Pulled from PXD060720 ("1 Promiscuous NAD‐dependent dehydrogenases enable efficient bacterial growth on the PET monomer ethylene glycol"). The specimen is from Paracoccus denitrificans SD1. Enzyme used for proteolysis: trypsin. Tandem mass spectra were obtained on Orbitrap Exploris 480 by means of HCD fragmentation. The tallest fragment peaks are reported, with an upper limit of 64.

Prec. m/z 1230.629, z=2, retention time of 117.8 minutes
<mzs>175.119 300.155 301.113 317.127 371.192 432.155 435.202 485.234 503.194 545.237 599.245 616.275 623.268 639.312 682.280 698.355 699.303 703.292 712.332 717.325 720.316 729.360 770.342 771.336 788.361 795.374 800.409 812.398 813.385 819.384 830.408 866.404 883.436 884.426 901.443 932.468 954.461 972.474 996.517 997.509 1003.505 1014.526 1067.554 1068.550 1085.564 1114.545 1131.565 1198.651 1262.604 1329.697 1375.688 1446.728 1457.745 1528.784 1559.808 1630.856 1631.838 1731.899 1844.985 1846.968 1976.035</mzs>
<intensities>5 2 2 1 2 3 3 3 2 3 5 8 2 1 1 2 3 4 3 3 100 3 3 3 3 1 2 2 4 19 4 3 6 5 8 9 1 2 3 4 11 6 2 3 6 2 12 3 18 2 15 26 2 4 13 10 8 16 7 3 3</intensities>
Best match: AIDANMLTAIALMQALVPGMMER
Reliability: 99%
Mods: none
Molecular formula: C105H182N28O31S4
Matched intensity: 89%
Bond coverage: 18 of 22
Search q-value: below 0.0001
Protein: Short-chain dehydrogenase/reductase SDR (Pden_2349, A1B4J5)
Residues: 109-131
Protein's organism: Paracoccus denitrificans
Order taken from the database: A1-D3, G19-M20, M21-E22
Matched peaks: 175.119 [y1]; 300.155 [b3]; 301.113 [int DAN]; 317.127 [int ANM]; 371.192 [b4]; 432.155 [int DANM]; 435.202 [y3]; 485.234 [b5]; 599.245 [b6-NH3]; 616.275 [b6]; 623.268 [y5]; 703.292 [y6-NH3]; 712.332 [b7-NH3]; 720.316 [y6]; 729.360 [b7]; 812.398 [b8-H2O]; 813.385 [b8-NH3]; 819.384 [y7]; 830.408 [b8]; 883.436 [b9-H2O]; 884.426 [b9-NH3]; 901.443 [b9]; 932.468 [y8]; 996.517 [b10-H2O]; 997.509 [b10-NH3]; 1003.505 [y9]; 1014.526 [b10]; 1067.554 [b11-H2O]; 1068.550 [b11-H2O 13C]; 1085.564 [b11]; 1114.545 [y10-NH3]; 1131.565 [y10]; 1198.651 [b12]; 1262.604 [y11]; 1329.697 [b13]; 1375.688 [y12]; 1446.728 [y13]; 1457.745 [b14]; 1528.784 [b15]; 1559.808 [y14]; 1630.856 [y15]; 1731.899 [y16]; 1844.985 [y17]; 1976.035 [y18]